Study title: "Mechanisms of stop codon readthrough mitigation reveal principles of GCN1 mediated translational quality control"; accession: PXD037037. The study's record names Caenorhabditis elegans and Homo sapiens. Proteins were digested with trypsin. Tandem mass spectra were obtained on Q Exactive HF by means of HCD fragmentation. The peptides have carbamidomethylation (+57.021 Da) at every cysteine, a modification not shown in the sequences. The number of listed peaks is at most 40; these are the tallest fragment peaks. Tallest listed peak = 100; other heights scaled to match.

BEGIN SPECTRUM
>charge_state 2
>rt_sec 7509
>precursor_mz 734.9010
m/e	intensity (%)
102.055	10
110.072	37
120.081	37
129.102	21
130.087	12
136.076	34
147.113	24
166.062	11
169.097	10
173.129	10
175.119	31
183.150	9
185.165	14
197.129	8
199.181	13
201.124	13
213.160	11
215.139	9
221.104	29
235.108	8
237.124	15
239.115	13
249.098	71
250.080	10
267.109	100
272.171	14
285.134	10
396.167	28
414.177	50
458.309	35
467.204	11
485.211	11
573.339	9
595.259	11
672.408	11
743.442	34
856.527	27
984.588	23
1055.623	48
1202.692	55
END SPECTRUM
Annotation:
175.119 y1 +R
458.309 y4 +AVL
573.339 y5 +D
672.408 y6 +V
743.442 y7 +A
856.527 y8 +L
984.588 y9 +Q
1055.623 y10 +A
1202.692 y11 +F
267.109 b2 +EH
414.177 b3 +F
485.211 b4 +A
249.098 b2-H2O
396.167 b3-H2O
467.204 b4-H2O
595.259 b5-H2O
102.055 a1
239.115 a2
185.165 int. VL-CO
213.160 int. VL
285.134 int. HF
110.072 H immonium
120.081 F immonium
Peptide call: EHFAQLAVDAVLR (high)
Mass error: +2.7 ppm
Explained intensity: 73%
Bonds covered: 9 of 12
Protein's organism: Caenorhabditis elegans